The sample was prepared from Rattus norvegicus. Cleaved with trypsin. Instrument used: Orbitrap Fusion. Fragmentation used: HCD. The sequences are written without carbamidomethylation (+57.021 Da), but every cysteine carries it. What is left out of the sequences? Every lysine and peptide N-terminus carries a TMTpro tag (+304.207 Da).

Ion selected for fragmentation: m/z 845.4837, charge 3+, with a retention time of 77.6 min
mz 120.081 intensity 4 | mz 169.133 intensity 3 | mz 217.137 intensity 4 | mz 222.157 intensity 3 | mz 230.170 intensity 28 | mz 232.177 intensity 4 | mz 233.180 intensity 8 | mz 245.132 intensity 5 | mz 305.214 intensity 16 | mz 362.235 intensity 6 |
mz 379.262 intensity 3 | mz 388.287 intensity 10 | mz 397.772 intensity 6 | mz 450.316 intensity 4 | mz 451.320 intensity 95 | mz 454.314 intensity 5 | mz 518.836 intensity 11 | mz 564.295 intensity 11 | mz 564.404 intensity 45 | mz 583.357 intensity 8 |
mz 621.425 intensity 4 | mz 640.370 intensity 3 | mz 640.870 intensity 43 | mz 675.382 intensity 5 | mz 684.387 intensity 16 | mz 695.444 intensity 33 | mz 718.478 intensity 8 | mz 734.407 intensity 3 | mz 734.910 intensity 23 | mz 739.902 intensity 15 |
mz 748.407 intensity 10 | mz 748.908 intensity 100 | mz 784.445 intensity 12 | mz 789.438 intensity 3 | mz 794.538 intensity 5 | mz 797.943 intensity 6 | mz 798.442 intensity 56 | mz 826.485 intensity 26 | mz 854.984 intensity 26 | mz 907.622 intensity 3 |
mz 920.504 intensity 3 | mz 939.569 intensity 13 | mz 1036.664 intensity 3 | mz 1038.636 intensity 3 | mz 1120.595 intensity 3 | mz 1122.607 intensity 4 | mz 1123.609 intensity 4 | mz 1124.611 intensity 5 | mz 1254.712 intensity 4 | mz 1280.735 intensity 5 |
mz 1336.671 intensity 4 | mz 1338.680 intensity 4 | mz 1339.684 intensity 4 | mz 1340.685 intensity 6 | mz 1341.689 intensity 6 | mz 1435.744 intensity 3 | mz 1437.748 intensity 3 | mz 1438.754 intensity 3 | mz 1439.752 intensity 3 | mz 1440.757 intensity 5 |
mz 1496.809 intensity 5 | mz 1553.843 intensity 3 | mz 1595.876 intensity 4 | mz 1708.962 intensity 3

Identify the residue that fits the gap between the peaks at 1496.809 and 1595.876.
The gap amounts to 99.067; the matching residue is valine (V) at residue mass 99.068.

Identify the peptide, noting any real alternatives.
GKIEEDSEVLMMIK
Confidence: high, 99%

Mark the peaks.
217.137 = internal-LM-CO, 245.132 = internal-LM, 305.214 = whole tag, 362.235 = b_1, 397.772 = b_2++, 451.320 = y_1, 454.314 = b_3++, 518.836 = b_4++, 564.404 = y_2, 583.357 = b_5++, 640.870 = b_6++, 675.382 = b_7-H2O++, 684.387 = b_7++, 695.444 = y_3, 739.902 = b_8-H2O++, 748.908 = b_8++, 789.438 = b_9-H2O++, 794.538 = b_2, 798.442 = b_9++, 826.485 = y_4, 854.984 = b_10++, 907.622 = b_3, 920.504 = b_11++, 939.569 = y_5, 1036.664 = b_4, 1038.636 = y_6, 1254.712 = y_8, 1280.735 = b_6, 1496.809 = b_8, 1595.876 = b_9, 1708.962 = b_10

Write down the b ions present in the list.
b1, b2, b3, b4, b5, b6, b7, b8, b9, b10 and b11.